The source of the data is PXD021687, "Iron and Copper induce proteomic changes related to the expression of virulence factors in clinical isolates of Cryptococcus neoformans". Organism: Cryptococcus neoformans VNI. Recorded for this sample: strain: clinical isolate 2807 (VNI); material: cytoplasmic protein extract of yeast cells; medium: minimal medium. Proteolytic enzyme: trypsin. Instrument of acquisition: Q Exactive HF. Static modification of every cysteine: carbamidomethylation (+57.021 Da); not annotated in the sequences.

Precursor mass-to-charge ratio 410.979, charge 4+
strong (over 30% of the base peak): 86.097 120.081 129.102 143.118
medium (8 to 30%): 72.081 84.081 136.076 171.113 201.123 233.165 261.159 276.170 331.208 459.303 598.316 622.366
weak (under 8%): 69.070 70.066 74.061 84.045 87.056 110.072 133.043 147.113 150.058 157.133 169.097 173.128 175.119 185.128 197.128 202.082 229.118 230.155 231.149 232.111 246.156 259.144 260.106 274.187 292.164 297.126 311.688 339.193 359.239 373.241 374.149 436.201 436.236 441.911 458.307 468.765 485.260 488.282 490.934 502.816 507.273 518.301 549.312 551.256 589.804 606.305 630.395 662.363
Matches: {"GLFKCVNSIYKGVR": 0.99}
Chemical formula: C74H121N21O19S
Monoisotopic mass: 1639.8868 Da
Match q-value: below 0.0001
Protein match: Glucose-methanol-choline oxidoreductase (CNAG_05258, J9VS38)
Annotated peaks:
immonium V 72.081
immonium K-NH3 84.081
immonium L/I 86.097
immonium N 87.056
immonium F 120.081
immonium C(cam) 133.043
immonium Y 136.076
a2 143.118
b2 171.113
internal SI-CO 173.128
y1 175.119
internal SI 201.123
internal NS 202.082
y4 2+ 230.155
internal CV-CO 232.111
internal LF-CO 233.165
internal CV 260.106
internal LF 261.159
y2 274.187
internal FK 276.170
internal YK 292.164
y5 2+ 311.688
y3 331.208
internal CVN 374.149
internal FKC 436.201
y11 3+ 441.911
y4 459.303
y8 2+ 468.765
y12 3+ 490.934
y9 2+ 518.301
y10-NH3 2+ 589.804
y10 2+ 598.316
b5 606.305
y5 622.366
y11 2+ 662.363